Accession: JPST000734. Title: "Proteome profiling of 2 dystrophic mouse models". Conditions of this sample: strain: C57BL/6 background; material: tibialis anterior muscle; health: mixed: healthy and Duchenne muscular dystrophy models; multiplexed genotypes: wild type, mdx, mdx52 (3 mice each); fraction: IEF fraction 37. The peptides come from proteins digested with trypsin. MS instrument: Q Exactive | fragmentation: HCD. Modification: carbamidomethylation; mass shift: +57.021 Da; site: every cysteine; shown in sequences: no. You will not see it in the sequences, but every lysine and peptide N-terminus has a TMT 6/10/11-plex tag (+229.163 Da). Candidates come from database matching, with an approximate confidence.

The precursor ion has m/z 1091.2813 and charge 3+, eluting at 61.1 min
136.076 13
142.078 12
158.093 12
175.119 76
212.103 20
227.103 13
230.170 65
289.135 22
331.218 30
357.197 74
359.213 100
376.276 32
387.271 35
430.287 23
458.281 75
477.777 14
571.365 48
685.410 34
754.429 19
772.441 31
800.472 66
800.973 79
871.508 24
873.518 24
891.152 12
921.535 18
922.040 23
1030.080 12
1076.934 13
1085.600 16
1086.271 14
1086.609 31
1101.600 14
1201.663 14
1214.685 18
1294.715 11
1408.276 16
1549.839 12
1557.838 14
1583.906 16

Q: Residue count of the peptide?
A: 26 residues in total.

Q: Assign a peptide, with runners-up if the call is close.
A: EVLNSVTELSEIEPNVFLRPFLEVIR
Estimated confidence: almost certain

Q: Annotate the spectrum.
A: 359.213 -> b1; 800.973 -> y13^2 isotope; 175.119 -> y1; 458.281 -> b2; 800.472 -> y13^2; 230.170 -> intact tag; 571.365 -> b3; 387.271 -> y3; 685.410 -> b4; 772.441 -> b5; 331.218 -> a1; 871.508 -> b6; 873.518 -> y7; 430.287 -> a2; 922.040 -> y15^2 isotope; 212.103 -> int. PN; 754.429 -> b5-18; 921.535 -> y15^2; 1214.685 -> b9; 1085.600 -> precursor-17^3; 1101.600 -> b8; 227.103 -> int. EP; 158.093 -> y1-17

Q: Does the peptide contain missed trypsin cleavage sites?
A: None.

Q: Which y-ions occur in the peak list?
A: y1, y3, y7, y13 and y15.

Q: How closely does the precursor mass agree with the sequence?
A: The m/z calculates to 1091.2762, so the error is +4.7 ppm.